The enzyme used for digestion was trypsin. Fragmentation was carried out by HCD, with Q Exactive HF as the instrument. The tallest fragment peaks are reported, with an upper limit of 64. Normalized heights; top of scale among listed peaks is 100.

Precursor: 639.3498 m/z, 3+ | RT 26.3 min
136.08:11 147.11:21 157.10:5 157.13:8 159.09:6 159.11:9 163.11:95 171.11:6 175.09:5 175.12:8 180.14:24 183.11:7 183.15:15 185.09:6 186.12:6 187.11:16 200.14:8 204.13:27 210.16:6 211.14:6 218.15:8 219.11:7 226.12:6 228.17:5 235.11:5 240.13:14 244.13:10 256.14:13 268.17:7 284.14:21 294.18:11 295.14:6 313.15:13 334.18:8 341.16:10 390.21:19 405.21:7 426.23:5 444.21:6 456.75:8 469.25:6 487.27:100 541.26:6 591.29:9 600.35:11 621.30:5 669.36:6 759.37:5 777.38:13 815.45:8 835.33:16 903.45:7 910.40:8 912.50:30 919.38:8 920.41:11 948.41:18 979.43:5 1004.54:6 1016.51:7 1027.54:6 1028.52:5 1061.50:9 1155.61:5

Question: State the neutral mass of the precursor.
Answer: 1915.028 Da, found by subtracting 1.00728 from the m/z and multiplying the difference by 3.

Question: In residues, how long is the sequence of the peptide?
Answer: The peptide is 17 residues long.

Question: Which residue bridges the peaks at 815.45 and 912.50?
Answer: A gap of 97.05 fits proline (P), residue mass 97.05.

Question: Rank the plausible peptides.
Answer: KVSVFAEKDPSQIPWGK
Confidence: 0.99
Other possibilities: n/a

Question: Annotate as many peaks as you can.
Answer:
y1+ 147.11
imm W 159.09
y2-H2O+ 186.12
y2-NH3+ 187.11
y2+ 204.13
b2-H2O+ 210.16
b2-NH3+ 211.14
b2+ 228.17
internal-PSQ-H2O 295.14
internal-PSQ 313.15
internal-SVF 334.18
internal-PWG 341.16
y3+ 390.21
internal-SVFA 405.21
internal-PSQI 426.23
internal-AEKD 444.21
y8++ 456.75
y4-H2O+ 469.25
y4+ 487.27
y5+ 600.35
y7+ 815.45
y8+ 912.50
b9+ 1004.54
y10+ 1155.61

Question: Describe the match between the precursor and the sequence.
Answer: Calc. m/z 639.3474, error +3.8 ppm.